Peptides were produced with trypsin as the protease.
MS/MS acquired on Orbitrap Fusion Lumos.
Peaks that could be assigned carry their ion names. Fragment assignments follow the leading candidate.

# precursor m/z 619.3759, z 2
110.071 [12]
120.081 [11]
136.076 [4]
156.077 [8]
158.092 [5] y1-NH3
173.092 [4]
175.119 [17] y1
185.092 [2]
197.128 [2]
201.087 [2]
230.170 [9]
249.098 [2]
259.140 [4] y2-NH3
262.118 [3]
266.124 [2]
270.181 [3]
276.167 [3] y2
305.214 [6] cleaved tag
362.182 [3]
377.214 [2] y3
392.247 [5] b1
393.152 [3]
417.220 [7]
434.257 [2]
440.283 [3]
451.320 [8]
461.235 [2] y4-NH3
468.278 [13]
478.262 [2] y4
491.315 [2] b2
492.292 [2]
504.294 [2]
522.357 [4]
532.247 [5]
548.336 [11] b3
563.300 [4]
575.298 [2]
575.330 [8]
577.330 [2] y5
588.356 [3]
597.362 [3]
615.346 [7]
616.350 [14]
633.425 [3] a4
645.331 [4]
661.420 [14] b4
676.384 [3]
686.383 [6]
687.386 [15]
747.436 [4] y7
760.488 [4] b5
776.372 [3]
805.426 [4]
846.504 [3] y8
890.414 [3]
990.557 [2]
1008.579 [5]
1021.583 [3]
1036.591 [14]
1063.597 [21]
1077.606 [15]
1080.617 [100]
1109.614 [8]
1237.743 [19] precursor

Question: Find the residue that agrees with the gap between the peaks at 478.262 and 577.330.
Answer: The residue matching the gap of 99.068 is valine (V), residue mass 99.068.

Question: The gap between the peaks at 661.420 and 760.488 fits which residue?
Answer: That is a gap of 99.068, so it matches valine (V) (residue mass 99.068).

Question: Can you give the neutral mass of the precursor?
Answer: Result 1236.737 Da; calc: (m/z − 1.00728) × 2.

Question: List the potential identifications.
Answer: (tmtpro)-SVGIVTTTR
Match confidence: near certain
Other contenders: none in contention

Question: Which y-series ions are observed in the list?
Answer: y1, y2, y3, y4, y5, y7 and y8.

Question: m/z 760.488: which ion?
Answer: m/z 760.488 is identified as b5, representing the first 5 residues (SVGIV), charge 1+.

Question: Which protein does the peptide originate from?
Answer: Alkaline phosphatase, tissue-nonspecific isozyme (Alpl, P09242), residues 160 to 168 (other genes whose proteins hold it: 1).